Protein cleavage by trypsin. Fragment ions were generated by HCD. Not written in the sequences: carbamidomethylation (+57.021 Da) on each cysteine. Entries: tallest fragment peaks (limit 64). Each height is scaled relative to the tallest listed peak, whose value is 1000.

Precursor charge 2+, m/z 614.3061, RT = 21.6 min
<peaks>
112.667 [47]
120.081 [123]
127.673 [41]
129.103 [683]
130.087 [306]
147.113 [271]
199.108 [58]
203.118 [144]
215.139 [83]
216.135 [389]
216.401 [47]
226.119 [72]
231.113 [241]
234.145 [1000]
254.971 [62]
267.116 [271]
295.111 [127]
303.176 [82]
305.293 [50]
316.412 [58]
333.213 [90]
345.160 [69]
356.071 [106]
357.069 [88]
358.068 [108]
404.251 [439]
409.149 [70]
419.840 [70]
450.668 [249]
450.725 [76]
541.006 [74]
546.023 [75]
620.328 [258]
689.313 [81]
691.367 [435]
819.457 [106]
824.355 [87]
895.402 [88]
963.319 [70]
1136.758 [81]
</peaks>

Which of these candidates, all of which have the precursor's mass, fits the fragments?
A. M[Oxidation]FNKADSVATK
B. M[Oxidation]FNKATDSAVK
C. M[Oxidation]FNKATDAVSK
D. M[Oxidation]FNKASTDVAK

(C)
b and y ions that find a matching peak: 6 for A, 8 for B, 11 for C and 6 for D.

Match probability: 0.99
Assigned peaks: immonium F = 120.08, y1-H2O+ = 129.10, y1-NH3+ = 130.09, y1+ = 147.11, y2-H2O+ = 216.14, b2-CH4SO+ = 231.11, y2+ = 234.15, a2+ = 267.12, b2+ = 295.11, y3+ = 333.21, y4+ = 404.25, b3+ = 409.15, y6+ = 620.33, y7+ = 691.37, y8+ = 819.46, b7+ = 824.36, b8+ = 895.40